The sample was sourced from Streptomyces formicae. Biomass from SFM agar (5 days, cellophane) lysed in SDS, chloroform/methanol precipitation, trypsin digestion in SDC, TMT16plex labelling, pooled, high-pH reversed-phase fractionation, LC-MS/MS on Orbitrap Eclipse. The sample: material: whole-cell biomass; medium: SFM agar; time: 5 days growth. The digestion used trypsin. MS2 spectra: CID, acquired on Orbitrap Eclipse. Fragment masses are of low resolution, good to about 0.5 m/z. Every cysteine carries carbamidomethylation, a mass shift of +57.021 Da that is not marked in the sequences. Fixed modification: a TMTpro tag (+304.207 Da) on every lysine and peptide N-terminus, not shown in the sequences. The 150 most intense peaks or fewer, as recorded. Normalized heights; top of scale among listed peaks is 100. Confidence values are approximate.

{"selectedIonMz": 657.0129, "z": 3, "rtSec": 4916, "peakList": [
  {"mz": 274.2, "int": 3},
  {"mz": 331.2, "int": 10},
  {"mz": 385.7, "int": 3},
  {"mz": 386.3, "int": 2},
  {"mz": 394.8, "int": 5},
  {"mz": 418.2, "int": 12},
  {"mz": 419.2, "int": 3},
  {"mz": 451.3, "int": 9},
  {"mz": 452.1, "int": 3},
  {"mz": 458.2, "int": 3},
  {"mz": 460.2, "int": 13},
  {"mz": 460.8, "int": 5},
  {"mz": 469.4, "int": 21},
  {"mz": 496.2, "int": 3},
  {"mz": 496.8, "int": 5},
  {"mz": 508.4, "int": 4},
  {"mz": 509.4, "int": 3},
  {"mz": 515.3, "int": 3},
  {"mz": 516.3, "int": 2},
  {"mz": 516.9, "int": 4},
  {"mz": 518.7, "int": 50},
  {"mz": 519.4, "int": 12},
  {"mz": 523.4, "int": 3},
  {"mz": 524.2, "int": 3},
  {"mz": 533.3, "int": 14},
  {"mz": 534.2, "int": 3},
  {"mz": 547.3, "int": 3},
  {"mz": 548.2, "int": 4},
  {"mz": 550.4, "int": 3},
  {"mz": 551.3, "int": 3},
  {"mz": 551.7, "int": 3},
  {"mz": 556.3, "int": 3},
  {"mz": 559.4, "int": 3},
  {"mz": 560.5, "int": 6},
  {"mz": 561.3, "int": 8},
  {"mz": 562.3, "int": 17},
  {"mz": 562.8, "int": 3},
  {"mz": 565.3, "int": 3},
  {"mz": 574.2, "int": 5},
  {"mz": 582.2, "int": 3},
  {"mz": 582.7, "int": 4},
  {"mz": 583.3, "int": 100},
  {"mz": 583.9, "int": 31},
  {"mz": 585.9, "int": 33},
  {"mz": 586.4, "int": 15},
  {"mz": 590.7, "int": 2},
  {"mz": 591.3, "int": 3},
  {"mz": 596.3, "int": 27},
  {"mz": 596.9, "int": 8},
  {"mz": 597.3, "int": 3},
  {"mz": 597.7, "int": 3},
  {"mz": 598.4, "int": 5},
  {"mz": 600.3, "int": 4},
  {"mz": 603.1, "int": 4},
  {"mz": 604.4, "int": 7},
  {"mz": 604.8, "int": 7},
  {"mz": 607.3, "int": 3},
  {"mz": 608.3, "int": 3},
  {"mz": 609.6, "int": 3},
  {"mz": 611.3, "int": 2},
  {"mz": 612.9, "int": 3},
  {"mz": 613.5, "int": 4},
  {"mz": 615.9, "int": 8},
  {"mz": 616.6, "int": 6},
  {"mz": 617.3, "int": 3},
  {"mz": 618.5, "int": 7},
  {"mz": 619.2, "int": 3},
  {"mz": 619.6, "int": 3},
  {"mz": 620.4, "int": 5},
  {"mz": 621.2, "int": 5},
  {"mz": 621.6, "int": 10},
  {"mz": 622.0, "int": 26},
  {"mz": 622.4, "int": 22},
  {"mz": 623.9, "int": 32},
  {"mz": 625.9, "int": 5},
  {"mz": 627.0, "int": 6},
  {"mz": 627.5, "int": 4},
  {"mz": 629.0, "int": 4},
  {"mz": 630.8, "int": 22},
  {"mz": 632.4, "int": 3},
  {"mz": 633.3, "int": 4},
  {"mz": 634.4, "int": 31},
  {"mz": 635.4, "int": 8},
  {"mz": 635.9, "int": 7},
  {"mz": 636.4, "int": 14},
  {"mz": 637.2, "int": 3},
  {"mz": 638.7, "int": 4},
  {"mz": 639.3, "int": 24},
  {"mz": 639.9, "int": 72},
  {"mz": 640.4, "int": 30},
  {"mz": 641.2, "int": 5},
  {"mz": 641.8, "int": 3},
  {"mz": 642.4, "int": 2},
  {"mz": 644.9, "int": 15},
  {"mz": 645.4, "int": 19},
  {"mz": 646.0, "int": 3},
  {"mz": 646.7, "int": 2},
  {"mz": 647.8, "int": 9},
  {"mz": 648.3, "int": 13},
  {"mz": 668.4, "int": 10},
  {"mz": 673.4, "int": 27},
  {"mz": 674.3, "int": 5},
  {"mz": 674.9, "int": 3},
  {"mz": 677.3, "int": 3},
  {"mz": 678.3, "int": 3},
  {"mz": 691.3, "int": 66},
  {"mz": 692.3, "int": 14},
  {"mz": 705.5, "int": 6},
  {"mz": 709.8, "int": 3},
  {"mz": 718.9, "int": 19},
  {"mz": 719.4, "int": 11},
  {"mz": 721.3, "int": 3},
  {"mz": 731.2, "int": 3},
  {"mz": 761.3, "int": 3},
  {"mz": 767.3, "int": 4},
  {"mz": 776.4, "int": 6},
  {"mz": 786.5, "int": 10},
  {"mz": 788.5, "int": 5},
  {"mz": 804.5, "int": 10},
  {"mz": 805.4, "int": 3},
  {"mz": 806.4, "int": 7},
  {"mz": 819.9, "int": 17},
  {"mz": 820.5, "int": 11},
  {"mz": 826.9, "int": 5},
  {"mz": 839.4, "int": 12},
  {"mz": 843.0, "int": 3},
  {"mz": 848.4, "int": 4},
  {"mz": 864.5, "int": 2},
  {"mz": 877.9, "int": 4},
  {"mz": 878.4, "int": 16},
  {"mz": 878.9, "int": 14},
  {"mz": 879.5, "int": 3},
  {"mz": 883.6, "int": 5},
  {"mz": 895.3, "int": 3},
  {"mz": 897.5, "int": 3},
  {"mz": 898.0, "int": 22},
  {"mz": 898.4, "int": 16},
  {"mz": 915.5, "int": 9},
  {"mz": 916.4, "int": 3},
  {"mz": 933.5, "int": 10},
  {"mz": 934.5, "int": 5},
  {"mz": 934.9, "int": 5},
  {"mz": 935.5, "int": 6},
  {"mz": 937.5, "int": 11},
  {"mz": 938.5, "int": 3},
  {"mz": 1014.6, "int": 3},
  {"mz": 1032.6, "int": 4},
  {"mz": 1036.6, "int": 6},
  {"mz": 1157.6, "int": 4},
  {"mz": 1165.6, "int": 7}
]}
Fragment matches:
- 274.2: y2 +VR
- 331.2: y3 +G
- 418.2: y4 +S
- 533.3: y5 +D
- 634.4: y6 +T
- 691.3: y7 +G
- 804.5: y8 +L
- 933.5: y9 +E
- 1032.6: y10 +V
- 547.3: b2 +EL
- 705.5: b4 +AS
- 806.4: b5 +T
- 937.5: b6 +M
- 1036.6: b7 +V
- 518.7: b7++
- 1165.6: b8 +E
- 583.3: b8++
- 639.9: b9++ +L
- 668.4: b10++ +G
- 718.9: b11++ +T
- 819.9: b13++ +DS
- 898.0: b15++ +GV
- 673.4: y7-H2O
- 623.9: y12-H2O++
- 839.4: b14-H2O++
- 519.4: a2
- 419.2: y4 isotope
- 534.2: y5 isotope
- 635.4: y6 isotope
- 692.3: y7 isotope
- 805.4: y8 isotope
- 934.5: y9 isotope
- 938.5: b6 isotope
Match: ELASTMVELGTDSGVR
Conf.: 99%
Mods: only the fixed ones; Molecular formula: C76[13C]7H142N20[15N]2O30S; Monoisotopic mass: 1968.0158 Da; Precursor error: +0.5 ppm; Explained intensity: 43%; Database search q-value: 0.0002; Protein match: Thymidine phosphorylase (KY5_5023, A0A291QEA3)